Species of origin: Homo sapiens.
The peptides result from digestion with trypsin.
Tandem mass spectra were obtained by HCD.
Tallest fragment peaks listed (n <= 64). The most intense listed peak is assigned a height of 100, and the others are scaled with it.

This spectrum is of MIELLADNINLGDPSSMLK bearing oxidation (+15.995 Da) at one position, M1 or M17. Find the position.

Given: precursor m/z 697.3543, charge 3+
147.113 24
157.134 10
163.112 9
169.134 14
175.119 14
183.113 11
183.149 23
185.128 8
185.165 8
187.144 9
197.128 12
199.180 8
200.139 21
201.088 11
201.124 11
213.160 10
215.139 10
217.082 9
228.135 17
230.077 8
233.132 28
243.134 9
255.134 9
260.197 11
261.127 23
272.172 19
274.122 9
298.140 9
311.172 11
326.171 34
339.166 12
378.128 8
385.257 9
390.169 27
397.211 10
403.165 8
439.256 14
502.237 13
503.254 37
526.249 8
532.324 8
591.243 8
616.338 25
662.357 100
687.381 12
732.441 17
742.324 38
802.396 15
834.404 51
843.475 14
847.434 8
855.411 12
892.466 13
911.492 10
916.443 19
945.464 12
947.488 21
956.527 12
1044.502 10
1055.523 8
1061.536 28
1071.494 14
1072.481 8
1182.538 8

M1, not M17, is consistent with b4 at 503.254, y6 at 662.357 and y8 at 834.404. Answer: M1 (M[Oxidation]IELLADNINLGDPSSMLK).

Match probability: 0.99
Annotation: y6 at 662.357; y8 at 834.404; b4 at 503.254; b3-CH4SO at 326.171; y10 at 1061.536; a2 at 233.132; b3 at 390.169; b5 at 616.338; y1 at 147.113; b2 at 261.127; int NI-CO at 200.139; y9 at 947.488; b8 at 916.443; int NI at 228.135; b7 at 802.396; b4-CH4SO at 439.256; b2-CH4SO at 197.128; b6 at 687.381; y2 at 260.197; y10-NH3 at 1044.502; int LA-CO at 157.134; int IE-CO at 215.139; int IE at 243.134; int PSSM at 403.165; int LA at 185.128; int DN at 230.077